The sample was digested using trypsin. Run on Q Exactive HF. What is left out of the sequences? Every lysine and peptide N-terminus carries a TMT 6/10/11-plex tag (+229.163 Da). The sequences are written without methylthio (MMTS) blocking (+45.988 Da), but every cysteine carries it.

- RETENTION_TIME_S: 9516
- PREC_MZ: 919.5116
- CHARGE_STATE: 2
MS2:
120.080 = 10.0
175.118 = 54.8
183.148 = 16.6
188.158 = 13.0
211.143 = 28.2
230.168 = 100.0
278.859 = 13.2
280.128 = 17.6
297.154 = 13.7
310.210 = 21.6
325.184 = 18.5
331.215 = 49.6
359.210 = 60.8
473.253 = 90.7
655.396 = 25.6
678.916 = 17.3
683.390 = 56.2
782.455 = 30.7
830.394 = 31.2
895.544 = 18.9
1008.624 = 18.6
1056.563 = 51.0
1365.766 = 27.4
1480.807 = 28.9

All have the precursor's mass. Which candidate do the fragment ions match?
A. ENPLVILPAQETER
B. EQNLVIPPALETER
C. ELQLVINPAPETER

A: ENPLVILPAQETER. Matched b and y ion counts: 10 for A, 2 for B and 2 for C.

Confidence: 99%
Fragment annotation: {"intact tag": 230.168, "b2": 473.253, "b1": 359.210, "b4": 683.390, "y1": 175.118, "y9": 1056.563, "a1": 331.215, "y7": 830.394, "b5": 782.455, "internal PL": 211.143, "y12": 1365.766, "a4": 655.396, "internal PLV": 310.210, "b6": 895.544, "b7": 1008.624, "internal NPL": 325.184, "internal PL-CO": 183.148, "internal PAQ": 297.154}